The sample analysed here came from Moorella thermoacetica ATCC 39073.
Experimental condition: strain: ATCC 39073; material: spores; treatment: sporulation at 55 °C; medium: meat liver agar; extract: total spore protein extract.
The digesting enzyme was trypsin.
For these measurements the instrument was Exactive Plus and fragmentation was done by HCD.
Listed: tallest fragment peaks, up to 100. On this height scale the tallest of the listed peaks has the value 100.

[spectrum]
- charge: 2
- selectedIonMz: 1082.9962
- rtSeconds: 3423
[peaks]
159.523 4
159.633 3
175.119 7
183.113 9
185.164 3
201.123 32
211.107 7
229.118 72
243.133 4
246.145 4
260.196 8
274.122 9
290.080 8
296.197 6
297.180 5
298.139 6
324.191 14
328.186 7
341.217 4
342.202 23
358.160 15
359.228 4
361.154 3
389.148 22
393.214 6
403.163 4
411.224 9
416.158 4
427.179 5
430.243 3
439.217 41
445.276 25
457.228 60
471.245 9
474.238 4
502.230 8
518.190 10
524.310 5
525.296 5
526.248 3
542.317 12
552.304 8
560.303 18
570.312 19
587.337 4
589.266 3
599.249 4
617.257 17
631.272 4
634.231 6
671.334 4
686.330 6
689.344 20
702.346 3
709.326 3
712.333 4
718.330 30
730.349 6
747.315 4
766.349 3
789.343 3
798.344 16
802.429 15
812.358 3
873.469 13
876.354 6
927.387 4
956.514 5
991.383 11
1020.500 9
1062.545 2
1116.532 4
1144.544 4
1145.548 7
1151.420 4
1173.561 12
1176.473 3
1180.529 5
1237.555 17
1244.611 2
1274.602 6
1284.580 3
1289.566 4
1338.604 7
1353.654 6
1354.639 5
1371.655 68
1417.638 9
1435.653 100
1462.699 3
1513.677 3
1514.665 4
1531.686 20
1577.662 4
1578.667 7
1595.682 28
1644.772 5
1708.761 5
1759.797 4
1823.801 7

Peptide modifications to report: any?
Yes. What should be reported: carbamidomethylation on C6, carbamidomethylation on C10 and oxidation on M11.

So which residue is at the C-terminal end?
Lysine [K].

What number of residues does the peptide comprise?
19 residues long.

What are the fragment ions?
260.20 is y2, 445.28 is y4, 560.30 is y5, 689.34 is y6, 802.43 is y7, 873.47 is y8, 1020.50 is y9, 1180.53 is y10, 1237.56 is y11, 1338.60 is y12, 1435.65 is y13, 718.33 is y13 2+, 1595.68 is y14, 798.34 is y14 2+, 1708.76 is y15, 1823.80 is y16, 229.12 is b2, 342.20 is b3, 457.23 is b4, 570.31 is b5, 730.35 is b6, 671.33 is y6-H2O, 1116.53 is y10-CH4SO, 1173.56 is y11-CH4SO, 1274.60 is y12-CH4SO, 1371.66 is y13-CH4SO, 1417.64 is y13-H2O, 686.33 is y13-CH4SO 2+, 709.33 is y13-H2O 2+, 1531.69 is y14-CH4SO, 1577.66 is y14-H2O, 1578.67 is y14-NH3, 766.35 is y14-CH4SO 2+, 789.34 is y14-H2O 2+, 1644.77 is y15-CH4SO, 1759.80 is y16-CH4SO, 211.11 is b2-H2O, 324.19 is b3-H2O, 439.22 is b4-H2O, 552.30 is b5-H2O, 712.33 is b6-H2O, 201.12 is a2, 542.32 is a5, 702.35 is a6, 243.13 is int(LE), 274.12 is int(LC[Carbamidomethyl]), 328.19 is int(VID), 358.16 is int(LED), 389.15 is int(DLC[Carbamidomethyl]), 416.16 is int(C[Carbamidomethyl]PTG), 502.23 is int(IDLC[Carbamidomethyl]), 634.23 is int(PTGC[Carbamidomethyl]M[Oxidation]A)

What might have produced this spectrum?
EVIDLC[Carbamidomethyl]PTGC[Carbamidomethyl]M[Oxidation]ALEDGQLK
Probability correct: 99%

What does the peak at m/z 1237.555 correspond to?
The ion y11 gives the peak at m/z 1237.555; it corresponds to the last 11 residues (GCMALEDGQLK), charge 1+.

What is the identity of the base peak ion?
You are looking at y13 at m/z 1435.653, which corresponds to the last 13 residues (PTGCMALEDGQLK), charge 1+.

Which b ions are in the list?
b2, b3, b4, b5 and b6.